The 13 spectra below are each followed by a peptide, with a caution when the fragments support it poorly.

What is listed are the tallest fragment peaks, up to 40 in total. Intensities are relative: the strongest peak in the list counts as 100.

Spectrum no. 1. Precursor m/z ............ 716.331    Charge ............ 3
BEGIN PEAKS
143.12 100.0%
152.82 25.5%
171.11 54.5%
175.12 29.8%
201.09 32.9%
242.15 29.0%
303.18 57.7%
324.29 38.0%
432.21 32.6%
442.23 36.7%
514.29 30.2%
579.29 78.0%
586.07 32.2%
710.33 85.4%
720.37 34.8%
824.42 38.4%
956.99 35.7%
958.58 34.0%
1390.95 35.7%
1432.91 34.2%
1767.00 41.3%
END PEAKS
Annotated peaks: 143.12 a2, 171.11 b2, 175.12 y1, 201.09 int(AE), 242.15 b3, 303.18 y2, 579.29 y4, 710.33 y5, 824.42 b9-H2O
Best candidate: AVAEIAAESM[Oxidation]N[Deamidated]GYLMFEQR [85%]
Chemical formula: C92H143N23O32S2
Cleavages seen: 6 of 18
Species: Caenorhabditis elegans

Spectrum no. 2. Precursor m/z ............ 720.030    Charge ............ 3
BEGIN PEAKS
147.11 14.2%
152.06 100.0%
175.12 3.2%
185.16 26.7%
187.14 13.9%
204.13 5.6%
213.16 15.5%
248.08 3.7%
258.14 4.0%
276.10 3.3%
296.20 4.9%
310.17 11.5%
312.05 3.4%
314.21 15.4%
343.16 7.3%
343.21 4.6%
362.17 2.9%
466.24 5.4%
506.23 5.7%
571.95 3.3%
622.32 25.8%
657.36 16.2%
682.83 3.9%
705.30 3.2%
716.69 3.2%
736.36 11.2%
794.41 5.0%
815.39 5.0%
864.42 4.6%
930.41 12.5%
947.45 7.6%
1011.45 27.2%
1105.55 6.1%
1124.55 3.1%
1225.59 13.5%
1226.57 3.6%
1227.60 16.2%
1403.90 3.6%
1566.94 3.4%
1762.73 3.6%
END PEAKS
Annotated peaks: 147.11 y1, 258.14 y2-H2O, 466.24 y8²⁺, 657.36 y6, 682.83 b12²⁺, 705.30 b5, 794.41 y7, 930.41 b8, 1227.60 b11
Best candidate: [Formyl]-RDQNYPGAIAIHHPNVAEK [30%]

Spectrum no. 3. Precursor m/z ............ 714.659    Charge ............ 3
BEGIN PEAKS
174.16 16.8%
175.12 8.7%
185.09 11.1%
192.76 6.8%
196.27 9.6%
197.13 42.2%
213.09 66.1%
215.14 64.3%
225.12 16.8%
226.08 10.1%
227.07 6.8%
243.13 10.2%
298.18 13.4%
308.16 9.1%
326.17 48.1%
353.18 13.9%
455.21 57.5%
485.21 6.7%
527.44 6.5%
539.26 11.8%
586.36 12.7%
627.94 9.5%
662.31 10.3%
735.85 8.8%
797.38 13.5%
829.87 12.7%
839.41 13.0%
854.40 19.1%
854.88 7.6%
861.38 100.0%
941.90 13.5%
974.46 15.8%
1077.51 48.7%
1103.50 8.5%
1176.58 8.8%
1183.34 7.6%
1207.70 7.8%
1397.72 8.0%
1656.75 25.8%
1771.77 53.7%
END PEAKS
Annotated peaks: 175.12 y1, 215.14 a2, 225.12 b2-H2O, 243.13 b2, 353.18 b3-H2O, 539.26 y8²⁺, 662.31 y10²⁺, 735.85 y11²⁺, 839.41 y6, 941.90 y15-NH3²⁺, 1077.51 y8, 1176.58 y9, 1656.75 y13, 1771.77 y14
Best candidate: ELQN[Deamidated]GEFM[Oxidation]VTHC[Carbamidomethyl]EIVYR [90%]
Chemical formula: C92H140N24O31S2
Cleavages seen: 9 of 16
Species: Caenorhabditis elegans

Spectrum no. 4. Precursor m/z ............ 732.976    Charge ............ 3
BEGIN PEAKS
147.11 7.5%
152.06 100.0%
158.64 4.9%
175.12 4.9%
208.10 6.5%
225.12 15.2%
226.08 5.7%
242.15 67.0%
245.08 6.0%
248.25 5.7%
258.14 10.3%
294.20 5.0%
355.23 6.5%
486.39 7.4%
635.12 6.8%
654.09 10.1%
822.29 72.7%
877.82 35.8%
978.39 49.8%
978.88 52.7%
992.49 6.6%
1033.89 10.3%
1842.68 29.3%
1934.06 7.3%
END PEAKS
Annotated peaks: -
Best candidate: unidentified

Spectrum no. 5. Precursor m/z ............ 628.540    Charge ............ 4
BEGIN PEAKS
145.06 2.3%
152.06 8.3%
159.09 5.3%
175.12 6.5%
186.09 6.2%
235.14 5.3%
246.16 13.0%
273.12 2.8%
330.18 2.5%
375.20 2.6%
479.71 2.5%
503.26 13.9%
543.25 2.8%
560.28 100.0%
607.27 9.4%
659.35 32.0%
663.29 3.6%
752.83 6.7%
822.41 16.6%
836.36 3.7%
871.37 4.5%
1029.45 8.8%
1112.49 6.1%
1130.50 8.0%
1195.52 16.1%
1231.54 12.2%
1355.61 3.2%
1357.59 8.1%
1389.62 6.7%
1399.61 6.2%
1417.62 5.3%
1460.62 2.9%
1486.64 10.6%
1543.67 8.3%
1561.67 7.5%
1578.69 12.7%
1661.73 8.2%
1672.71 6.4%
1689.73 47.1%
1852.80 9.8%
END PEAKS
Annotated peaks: 145.06 int(SG), 159.09 W immonium, 175.12 y1, 186.09 int(NA), 246.16 y2, 273.12 int(SGQ), 330.18 y7²⁺, 375.20 y3, 479.71 b8²⁺, 503.26 y5, 543.25 y6-NH3, 560.28 y6, 607.27 b11-H2O²⁺, 659.35 y7, 663.29 b5, 752.83 b13²⁺, 822.41 y8, 836.36 b15-H2O²⁺, 1029.45 b9, 1112.49 b10-H2O, 1130.50 b10, 1231.54 b11, 1389.62 a12, 1399.61 b12-H2O, 1417.62 b12, 1486.64 b13-H2O, 1543.67 b14-H2O, 1561.67 b14, 1661.73 a15, 1672.71 b15-NH3, 1689.73 b15, 1852.80 b16
Best candidate: N[Deamidated]NYRNAHSATTWSGQYVGGAEAR [80%]; else NNYRN[Deamidated]AHSATTWSGQYVGGAEAR [10%]; else NN[Deamidated]YRNAHSATTWSGQYVGGAEAR [10%]
Species: Streptomyces avidinii

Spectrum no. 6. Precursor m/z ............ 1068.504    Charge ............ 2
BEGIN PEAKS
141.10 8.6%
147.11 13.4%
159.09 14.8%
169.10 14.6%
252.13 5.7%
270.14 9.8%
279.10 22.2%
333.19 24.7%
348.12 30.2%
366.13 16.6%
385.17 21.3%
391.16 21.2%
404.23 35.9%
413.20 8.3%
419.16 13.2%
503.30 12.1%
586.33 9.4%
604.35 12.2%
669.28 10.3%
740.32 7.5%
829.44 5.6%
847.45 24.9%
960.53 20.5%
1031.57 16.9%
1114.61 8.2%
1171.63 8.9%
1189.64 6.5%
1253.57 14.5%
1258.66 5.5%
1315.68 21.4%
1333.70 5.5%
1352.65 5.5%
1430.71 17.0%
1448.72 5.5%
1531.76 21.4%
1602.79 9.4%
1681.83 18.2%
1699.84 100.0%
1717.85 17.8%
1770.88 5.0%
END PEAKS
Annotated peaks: -
Best candidate: unidentified

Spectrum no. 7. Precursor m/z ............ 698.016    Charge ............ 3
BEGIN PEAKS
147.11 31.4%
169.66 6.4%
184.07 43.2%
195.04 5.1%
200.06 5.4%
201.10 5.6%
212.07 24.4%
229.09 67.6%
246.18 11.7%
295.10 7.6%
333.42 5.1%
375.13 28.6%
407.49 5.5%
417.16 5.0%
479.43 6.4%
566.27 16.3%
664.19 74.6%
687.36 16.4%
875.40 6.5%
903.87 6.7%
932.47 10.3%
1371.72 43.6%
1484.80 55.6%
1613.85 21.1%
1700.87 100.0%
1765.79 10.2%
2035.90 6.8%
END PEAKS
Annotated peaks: 147.11 y1, 201.10 a2, 212.07 b2-NH3, 229.09 b2, 246.18 y2, 375.13 b3-NH3, 932.47 y17²⁺, 1371.72 y13, 1484.80 y14, 1613.85 y15, 1700.87 y16
Best candidate: NNYSEITASGLRPT[Formyl]GQEVK [15%]; else NNYSEITAS[Formyl]GLRPTGQEVK [10%]; else NNYSEIT[Formyl]ASGLRPTGQEVK [10%]

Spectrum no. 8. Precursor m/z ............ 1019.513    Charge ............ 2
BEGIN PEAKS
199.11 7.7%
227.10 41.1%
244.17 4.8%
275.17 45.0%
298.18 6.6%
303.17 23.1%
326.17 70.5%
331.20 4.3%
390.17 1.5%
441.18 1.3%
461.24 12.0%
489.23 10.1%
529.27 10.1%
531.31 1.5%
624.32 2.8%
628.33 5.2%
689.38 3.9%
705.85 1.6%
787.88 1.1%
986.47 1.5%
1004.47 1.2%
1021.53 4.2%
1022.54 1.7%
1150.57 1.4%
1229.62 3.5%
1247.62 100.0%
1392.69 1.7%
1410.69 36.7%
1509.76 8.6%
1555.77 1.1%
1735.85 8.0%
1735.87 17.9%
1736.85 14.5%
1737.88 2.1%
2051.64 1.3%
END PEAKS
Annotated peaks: 199.11 int(PE-CO), 227.10 int(PE), 244.17 y2, 275.17 a2, 298.18 int(LSP), 303.17 b2, 326.17 int(PEV), 331.20 y3, 390.17 int(YPE), 489.23 int(PEVY), 529.27 b4, 531.31 y5, 624.32 y12²⁺, 628.33 b5, 689.38 y7, 705.85 y13²⁺, 1021.53 y10, 1150.57 y11, 1229.62 y12-H2O, 1247.62 y12, 1392.69 y13-H2O, 1410.69 y13, 1509.76 y14, 1735.85 y16, 1736.85 y16 isotope
Best candidate: [Delta:H(2)C(2)]-YLPEVYPEGFQGTSLSPK [85%]
Cleavages seen: 10 of 17
Species: Caenorhabditis elegans

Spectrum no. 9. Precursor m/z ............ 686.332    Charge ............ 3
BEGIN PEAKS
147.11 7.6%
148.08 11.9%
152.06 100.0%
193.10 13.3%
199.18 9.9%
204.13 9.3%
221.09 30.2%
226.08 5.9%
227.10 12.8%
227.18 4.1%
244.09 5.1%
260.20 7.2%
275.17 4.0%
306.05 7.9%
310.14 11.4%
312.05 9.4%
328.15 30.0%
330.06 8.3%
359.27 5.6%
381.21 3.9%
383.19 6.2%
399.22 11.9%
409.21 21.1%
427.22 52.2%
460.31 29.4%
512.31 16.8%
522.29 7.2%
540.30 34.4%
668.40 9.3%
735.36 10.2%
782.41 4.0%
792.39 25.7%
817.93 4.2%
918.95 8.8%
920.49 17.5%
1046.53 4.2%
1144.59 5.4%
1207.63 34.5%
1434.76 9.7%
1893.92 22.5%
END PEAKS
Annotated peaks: 147.11 y1, 193.10 a2, 221.09 b2, 381.21 y3, 782.41 y13²⁺, 792.39 y6, 817.93 y14²⁺, 918.95 y16²⁺, 920.49 y7, 1207.63 y10, 1434.76 y12, 1893.92 y17
Best candidate: YGSDAENISTVKPE[Carbamidomethyl]QYAK [50%]; else YGSDAENISTVK[Carbamidomethyl]PEQYAK [15%]; else YGSDAENISTVKPEQYAK[Carbamidomethyl] [5%]

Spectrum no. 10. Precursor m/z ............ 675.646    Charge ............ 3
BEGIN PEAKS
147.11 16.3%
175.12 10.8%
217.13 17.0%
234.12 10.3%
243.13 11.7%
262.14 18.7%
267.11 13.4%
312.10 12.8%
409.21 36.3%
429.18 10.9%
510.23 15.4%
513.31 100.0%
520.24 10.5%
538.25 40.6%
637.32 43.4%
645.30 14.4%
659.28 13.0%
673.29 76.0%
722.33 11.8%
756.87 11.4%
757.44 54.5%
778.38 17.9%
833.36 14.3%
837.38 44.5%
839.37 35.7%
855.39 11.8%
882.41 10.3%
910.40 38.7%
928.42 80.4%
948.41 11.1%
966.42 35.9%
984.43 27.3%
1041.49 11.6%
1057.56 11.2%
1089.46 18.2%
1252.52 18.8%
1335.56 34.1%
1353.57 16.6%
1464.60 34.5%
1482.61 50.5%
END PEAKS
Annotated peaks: 147.11 y1, 243.13 int(IE), 262.14 y2, 409.21 y3, 510.23 b5, 520.24 y4-H2O, 538.25 y4, 637.32 y5, 645.30 a6, 673.29 b6, 837.38 y6-H2O, 839.37 b8-H2O, 855.39 y6, 910.40 b9-H2O, 928.42 b9, 966.42 y7-H2O, 984.43 y7, 1041.49 b10
Best candidate: DLSHGYPSAIEW[Dioxidation]VEFDK [90%]
Chemical formula: C92H129N21O31
Cleavages seen: 10 of 16
Species: Caenorhabditis elegans

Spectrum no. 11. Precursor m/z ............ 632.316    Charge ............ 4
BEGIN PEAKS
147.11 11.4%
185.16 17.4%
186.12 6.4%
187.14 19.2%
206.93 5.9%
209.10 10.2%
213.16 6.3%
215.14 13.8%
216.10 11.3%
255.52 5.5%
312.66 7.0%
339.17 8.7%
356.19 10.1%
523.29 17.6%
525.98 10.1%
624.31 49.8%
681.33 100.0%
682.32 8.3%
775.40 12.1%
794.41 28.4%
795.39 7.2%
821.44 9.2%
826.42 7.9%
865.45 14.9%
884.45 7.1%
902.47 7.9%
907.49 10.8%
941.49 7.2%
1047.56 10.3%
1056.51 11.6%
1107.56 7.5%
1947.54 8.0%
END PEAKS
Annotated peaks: 147.11 y1, 185.16 a2, 209.10 int(AH), 213.16 b2, 681.33 y5, 794.41 b7, 865.45 b8, 941.49 y7, 1056.51 y8, 1107.56 b11
Best candidate: VLAHPEFAAGNVYTDFIPDH[Carbamidomethyl]QK [30%]

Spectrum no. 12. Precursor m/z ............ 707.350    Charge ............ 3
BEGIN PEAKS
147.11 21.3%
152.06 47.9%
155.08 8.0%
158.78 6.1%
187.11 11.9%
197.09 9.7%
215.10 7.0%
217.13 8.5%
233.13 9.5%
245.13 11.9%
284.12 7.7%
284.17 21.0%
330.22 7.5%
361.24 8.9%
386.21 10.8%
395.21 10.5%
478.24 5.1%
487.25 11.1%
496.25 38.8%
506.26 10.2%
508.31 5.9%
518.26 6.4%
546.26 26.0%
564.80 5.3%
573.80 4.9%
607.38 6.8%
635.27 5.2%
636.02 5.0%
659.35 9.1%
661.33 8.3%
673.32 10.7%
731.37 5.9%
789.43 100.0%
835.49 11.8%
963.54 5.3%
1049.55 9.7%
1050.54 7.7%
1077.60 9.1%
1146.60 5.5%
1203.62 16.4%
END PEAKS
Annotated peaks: 147.11 y1, 155.08 int(GP), 187.11 a2, 197.09 b2-H2O, 215.10 b2, 217.13 int(PF-CO), 245.13 int(PF), 284.12 b3-H2O, 284.17 y2, 386.21 y7-H2O²⁺, 395.21 y7²⁺, 478.24 y4-H2O, 487.25 int(PFIE), 496.25 y4, 506.26 int(PPVPD), 546.26 b5, 564.80 y10-H2O²⁺, 573.80 y10²⁺, 659.35 b6, 673.32 int(PFIEEG), 731.37 y13²⁺, 789.43 y7, 1049.55 y9, 1146.60 y10, 1203.62 y11
Best candidate: [Delta:H(2)C(2)]-TSSPFIEEGPPYPPVPDHK [90%]
Cleavages seen: 10 of 18
Species: Caenorhabditis elegans

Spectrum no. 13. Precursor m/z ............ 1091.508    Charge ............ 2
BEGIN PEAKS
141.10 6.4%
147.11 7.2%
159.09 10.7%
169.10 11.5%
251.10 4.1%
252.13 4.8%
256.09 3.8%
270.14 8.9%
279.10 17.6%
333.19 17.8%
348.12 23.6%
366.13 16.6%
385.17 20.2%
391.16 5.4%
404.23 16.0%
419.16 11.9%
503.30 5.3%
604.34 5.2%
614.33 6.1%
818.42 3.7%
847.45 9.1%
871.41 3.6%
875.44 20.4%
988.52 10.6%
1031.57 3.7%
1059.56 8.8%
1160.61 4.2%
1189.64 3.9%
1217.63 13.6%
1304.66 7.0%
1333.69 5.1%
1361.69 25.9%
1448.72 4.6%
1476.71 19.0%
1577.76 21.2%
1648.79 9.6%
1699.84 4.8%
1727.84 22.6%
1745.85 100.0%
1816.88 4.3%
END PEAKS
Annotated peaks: 141.10 int(AP-CO), 147.11 y1, 159.09 W immonium, 169.10 int(AP), 251.10 a2, 252.13 int(PAT-H2O), 270.14 int(PAT), 279.10 b2, 333.19 y2, 348.12 b3-H2O, 366.13 b3, 385.17 int(PATD), 404.23 y3, 419.16 b4-H2O, 503.30 y4, 614.33 y5-H2O, 818.42 y6, 875.44 y7, 988.52 y8, 1059.56 y9, 1160.61 y10, 1217.63 y11, 1304.66 y12, 1361.69 y13, 1476.71 y14, 1577.76 y15, 1648.79 y16, 1727.84 y17-H2O, 1745.85 y17, 1816.88 y18
Best candidate: YDSAPATDGSGTALGWT[Formyl]VAWK [70%]

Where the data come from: Sample organism: Caenorhabditis elegans. Enzyme: trypsin. Data acquired on Q Exactive. Multiply charged fragments may be listed at their singly charged m/z, since the data were charge-deconvoluted.